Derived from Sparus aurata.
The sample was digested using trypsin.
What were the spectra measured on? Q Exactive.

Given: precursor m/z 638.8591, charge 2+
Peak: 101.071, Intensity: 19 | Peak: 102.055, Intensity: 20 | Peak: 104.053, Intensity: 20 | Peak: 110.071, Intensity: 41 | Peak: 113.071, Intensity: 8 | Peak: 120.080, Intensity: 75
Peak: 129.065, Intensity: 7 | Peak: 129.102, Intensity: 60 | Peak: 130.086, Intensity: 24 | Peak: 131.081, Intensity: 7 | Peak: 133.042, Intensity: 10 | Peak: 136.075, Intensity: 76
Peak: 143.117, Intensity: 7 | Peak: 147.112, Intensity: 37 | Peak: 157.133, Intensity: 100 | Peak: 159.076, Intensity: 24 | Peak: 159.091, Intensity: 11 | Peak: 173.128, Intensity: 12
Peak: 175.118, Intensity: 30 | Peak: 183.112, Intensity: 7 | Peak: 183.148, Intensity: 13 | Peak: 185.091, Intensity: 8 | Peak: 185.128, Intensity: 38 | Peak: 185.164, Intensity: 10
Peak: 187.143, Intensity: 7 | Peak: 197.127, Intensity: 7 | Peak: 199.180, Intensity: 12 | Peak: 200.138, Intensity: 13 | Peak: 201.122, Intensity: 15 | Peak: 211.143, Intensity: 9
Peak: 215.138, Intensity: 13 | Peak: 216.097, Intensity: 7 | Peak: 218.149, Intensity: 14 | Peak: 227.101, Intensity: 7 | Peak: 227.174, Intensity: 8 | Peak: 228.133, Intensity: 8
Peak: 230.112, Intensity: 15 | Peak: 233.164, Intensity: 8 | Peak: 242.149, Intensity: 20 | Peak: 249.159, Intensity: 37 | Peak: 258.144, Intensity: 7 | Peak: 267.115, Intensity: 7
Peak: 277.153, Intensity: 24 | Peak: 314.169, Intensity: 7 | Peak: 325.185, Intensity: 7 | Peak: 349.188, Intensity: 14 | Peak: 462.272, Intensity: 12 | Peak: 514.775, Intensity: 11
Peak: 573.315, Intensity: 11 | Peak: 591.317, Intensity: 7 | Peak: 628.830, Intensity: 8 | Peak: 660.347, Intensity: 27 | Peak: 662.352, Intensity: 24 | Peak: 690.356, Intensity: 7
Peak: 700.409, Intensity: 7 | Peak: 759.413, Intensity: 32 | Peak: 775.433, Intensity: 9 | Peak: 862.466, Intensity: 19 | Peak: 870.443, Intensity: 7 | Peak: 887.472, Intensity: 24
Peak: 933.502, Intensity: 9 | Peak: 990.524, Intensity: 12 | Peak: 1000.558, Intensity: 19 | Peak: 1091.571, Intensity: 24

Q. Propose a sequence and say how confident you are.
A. YIIQVSPMGIR [0.95]

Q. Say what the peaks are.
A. Q immonium = 101.071; M immonium = 104.053; Y immonium = 136.075; y1 = 175.118; a2 = 249.159; b2 = 277.153; y5 = 573.315; y6 = 660.347; y7 = 759.413; y8-NH3 = 870.443; y8 = 887.472; y9 = 1000.558
Looks chimeric with: AITGASLAEIMAK [z=2] - y1 = 147.112; b2 = 185.128; y2 = 218.149; y3 = 349.188; y4 = 462.272; y5 = 591.317; y6 = 662.352; y7 = 775.433; y8 = 862.466; y9 = 933.502; y10 = 990.524; y11 = 1091.571